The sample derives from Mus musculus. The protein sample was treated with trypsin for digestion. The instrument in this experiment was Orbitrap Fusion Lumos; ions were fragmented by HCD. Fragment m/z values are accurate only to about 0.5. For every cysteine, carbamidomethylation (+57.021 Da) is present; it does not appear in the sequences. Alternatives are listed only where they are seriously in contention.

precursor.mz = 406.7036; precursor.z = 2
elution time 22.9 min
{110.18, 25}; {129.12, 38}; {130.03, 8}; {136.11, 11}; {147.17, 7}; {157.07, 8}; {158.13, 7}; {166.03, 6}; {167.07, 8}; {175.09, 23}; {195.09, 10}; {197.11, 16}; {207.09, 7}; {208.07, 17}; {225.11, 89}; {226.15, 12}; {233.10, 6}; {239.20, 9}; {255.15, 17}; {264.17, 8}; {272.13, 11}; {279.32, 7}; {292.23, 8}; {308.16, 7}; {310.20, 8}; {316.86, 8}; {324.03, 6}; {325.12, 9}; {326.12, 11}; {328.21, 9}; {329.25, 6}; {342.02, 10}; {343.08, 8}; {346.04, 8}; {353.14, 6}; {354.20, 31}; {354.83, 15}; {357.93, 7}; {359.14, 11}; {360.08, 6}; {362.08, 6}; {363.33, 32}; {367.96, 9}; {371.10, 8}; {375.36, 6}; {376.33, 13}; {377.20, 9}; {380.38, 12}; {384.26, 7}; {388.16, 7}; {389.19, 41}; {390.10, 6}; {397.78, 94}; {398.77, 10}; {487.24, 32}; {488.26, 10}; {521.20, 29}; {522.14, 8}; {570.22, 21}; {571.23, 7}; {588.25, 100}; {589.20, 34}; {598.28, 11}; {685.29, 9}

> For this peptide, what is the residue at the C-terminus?
Arginine, i.e. R.

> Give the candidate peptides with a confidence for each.
SHTQSPR
Match confidence: 0.99
Runners-up: none

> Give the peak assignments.
110.18 is immonium H; 157.07 is y1-H2O; 175.09 is y1; 197.11 is a2; 207.09 is b2-H2O; 225.11 is b2; 255.15 is y2-NH3; 272.13 is y2; 308.16 is b3-H2O; 326.12 is b3; 359.14 is y3; 363.33 is y6^2; 397.78 is parent-H2O^2; 487.24 is y4; 488.26 is y4 13C; 570.22 is y5-H2O; 588.25 is y5; 589.20 is y5 13C

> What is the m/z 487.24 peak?
The peak at m/z 487.24 comes from y4, that is, the last 4 residues (QSPR), charge 1+.

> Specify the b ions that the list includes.
b2 and b3.

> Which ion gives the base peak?
For m/z 588.25, the assignment is y5: the last 5 residues (TQSPR), charge 1+.

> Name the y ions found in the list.
y1, y2, y3, y4, y5 and y6.